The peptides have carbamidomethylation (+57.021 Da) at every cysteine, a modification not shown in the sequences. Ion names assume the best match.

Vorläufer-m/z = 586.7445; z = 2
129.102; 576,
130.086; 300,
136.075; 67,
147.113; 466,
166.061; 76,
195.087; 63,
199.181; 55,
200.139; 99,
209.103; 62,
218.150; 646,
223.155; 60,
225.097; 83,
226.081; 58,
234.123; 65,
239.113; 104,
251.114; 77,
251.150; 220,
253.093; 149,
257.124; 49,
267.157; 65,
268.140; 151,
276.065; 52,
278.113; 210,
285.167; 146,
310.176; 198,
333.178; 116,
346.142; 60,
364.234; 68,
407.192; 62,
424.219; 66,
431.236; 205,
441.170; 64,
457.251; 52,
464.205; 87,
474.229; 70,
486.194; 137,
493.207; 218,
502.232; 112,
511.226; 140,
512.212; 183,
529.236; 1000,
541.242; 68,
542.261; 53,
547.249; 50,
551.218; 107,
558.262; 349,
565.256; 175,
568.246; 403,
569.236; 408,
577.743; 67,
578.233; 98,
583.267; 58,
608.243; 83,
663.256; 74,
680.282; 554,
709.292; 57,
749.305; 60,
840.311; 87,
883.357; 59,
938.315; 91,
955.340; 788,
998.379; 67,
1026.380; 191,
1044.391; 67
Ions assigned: 129.102 = y1-H2O, 130.086 = y1-NH3, 147.113 = y1, 200.139 = y2-H2O, 218.150 = y2, 333.178 = y3, 346.142 = y6-H2O 2+, 464.205 = b3, 493.207 = y4, 547.249 = b4-H2O, 565.256 = b4, 577.743 = prec-H2O 2+, 578.233 = prec-NH3 2+, 608.243 = y5, 663.256 = b5-NH3, 680.282 = b5, 709.292 = y6, 840.311 = b6, 938.315 = b7-NH3, 955.340 = b7, 998.379 = y8-H2O, 1026.380 = b8
Candidates:
  RCFTN(+0.98)CDAK (prob. 0.99)
Modified residues: deamidation on N5 | Molecular formula: C46H73N15O17S2 | Explained intensity: 46% | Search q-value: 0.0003 | From protein: EGF-like domain-containing protein (LOC127374539, A0A8C4H5Z3) | Order not fixed by the main ion series: R1-F3

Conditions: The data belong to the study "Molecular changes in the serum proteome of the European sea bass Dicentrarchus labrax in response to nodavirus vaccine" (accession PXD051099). This sample is of Dicentrarchus labrax origin. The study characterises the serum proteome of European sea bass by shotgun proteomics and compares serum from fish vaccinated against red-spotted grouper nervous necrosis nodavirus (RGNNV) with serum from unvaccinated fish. The sample: material: blood serum. Peptides were produced with trypsin as the protease. The experiment used Orbitrap Exploris 480 as its mass spectrometer.